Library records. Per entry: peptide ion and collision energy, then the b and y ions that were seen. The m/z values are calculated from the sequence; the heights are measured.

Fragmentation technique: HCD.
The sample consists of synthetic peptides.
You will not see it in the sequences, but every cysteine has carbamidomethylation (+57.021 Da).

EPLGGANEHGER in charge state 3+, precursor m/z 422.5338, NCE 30
(175.119, 90) y1
(181.095, 260) y3²⁺
(249.625, 50) y4²⁺
(304.162, 30) y2
(314.146, 20) y5²⁺
(361.183, 220) y3
(371.167, 130) y6²⁺
(406.686, 120) y7²⁺
(435.197, 320) y8²⁺
(463.707, 999) y9²⁺
(498.242, 270) y4
(520.249, 220) y10²⁺
(627.284, 110) y5
(741.327, 140) y6
(869.386, 40) y8
(926.407, 90) y9

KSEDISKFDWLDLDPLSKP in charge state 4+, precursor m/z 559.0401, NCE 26
(116.071, 100) y1
(216.134, 170) b2
(244.166, 20) y2
(271.171, 869) y5²⁺
(328.684, 90) y6²⁺
(331.198, 110) y3
(412.868, 20) b10³⁺
(444.282, 80) y4
(460.204, 80) b4
(525.759, 60) b9²⁺
(541.334, 659) y5
(573.288, 120) b5
(597.293, 30) b15³⁺
(618.798, 300) b10²⁺
(656.361, 130) y6
(660.320, 70) b6
(675.340, 200) b11²⁺
(732.854, 999) b12²⁺
(769.445, 60) y7
(789.396, 150) b13²⁺
(846.909, 460) b14²⁺
(884.472, 70) y8
(1050.510, 30) b9

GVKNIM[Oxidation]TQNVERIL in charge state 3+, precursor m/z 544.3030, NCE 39
(132.102, 90) y1
(157.097, 200) b2
(245.186, 60) y2
(285.192, 80) b3
(330.181, 60) b6²⁺
(399.235, 350) b4
(401.287, 390) y3
(512.319, 569) b5
(530.330, 829) y4
(560.295, 20) y9²⁺
(615.811, 20) b11²⁺
(629.398, 519) y5
(659.354, 110) b6
(737.906, 10) y12²⁺
(743.441, 999) y6
(760.402, 20) b7
(871.500, 160) y7
(888.461, 10) b8
(972.547, 160) y8
(1119.583, 10) y9

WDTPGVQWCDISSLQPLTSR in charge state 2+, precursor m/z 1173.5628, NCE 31
(175.119, 70) y1
(262.151, 130) y2
(302.114, 80) b2
(363.199, 130) y3
(403.161, 60) b3
(476.283, 30) y4
(557.235, 20) b5
(573.336, 999) y5
(656.304, 60) b6
(701.394, 250) y6
(784.362, 80) b7
(814.478, 100) y7
(901.510, 180) y8
(970.442, 30) b8
(972.486, 599) y17²⁺
(988.542, 350) y9
(1023.010, 130) y18²⁺
(1101.626, 130) y10
(1130.472, 20) b9
(1216.653, 170) y11
(1376.684, 230) y12
(1562.763, 190) y13
(1690.822, 80) y14

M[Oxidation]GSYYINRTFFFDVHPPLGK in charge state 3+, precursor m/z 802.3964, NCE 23
(205.064, 333) b2
(292.096, 166) b3
(374.229, 166) y7²⁺
(511.324, 999) y5
(625.287, 166) b10²⁺
(648.383, 333) y6
(829.869, 333) b13²⁺
(894.483, 333) y15²⁺
(947.933, 666) b15²⁺
(976.015, 500) y16²⁺
(1009.547, 333) y9
(1057.547, 666) y17²⁺
(1101.062, 333) y18²⁺
(1101.527, 333) b18²⁺
(1156.615, 166) y10

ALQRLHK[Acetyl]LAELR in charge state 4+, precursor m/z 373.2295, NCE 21
(175.119, 160) y1
(185.128, 120) b2
(288.203, 500) y2
(297.184, 60) b7³⁺
(334.878, 20) b8³⁺
(360.219, 20) b6²⁺
(386.240, 40) y6²⁺
(393.244, 20) y9³⁺
(417.246, 639) y3
(435.930, 999) y10³⁺
(445.272, 699) b7²⁺
(473.625, 749) y11³⁺
(488.283, 280) y4
(501.814, 709) b8²⁺
(537.333, 250) b9²⁺
(601.367, 140) y5
(601.854, 50) b10²⁺
(719.431, 20) b6
(771.472, 50) y6

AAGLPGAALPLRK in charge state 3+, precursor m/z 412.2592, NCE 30
(143.081, 190) b2
(147.113, 50) y1
(200.103, 200) b3
(257.179, 40) y4²⁺
(303.214, 20) y2
(313.187, 30) b4
(313.721, 10) y5²⁺
(384.758, 20) y7²⁺
(410.240, 120) b5
(413.269, 40) y8²⁺
(416.298, 20) y3
(461.795, 999) y9²⁺
(467.261, 30) b6
(513.351, 569) y4
(538.298, 40) b7
(546.848, 10) y11²⁺
(609.336, 20) b8
(626.435, 170) y5
(697.472, 190) y6
(768.509, 110) y7
(825.531, 340) y8
(922.583, 130) y9

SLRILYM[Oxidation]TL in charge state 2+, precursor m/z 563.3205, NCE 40
(132.102, 190) y1
(201.123, 60) b2
(233.150, 270) y2
(292.200, 20) b5²⁺
(357.224, 340) b3
(380.185, 20) y3
(470.309, 200) b4
(583.393, 669) b5
(746.456, 999) b6
(893.491, 150) b7
(994.539, 20) b8

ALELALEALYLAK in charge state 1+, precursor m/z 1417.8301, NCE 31
(185.128, 60) b2
(218.150, 70) y2
(314.171, 230) b3
(427.255, 190) b4
(494.297, 240) y4
(498.292, 529) b5
(607.381, 200) y5
(611.376, 270) b6
(678.419, 230) y6
(740.419, 460) b7
(807.461, 100) y7
(811.456, 999) b8
(920.545, 70) y8
(924.540, 370) b9
(1087.603, 230) b10

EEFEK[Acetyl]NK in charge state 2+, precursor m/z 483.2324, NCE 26
(147.113, 110) y1
(259.092, 220) b2
(261.156, 400) y2
(354.190, 699) y5²⁺
(406.161, 10) b3
(431.261, 879) y3
(560.304, 789) y4
(707.372, 999) y5
(836.415, 60) y6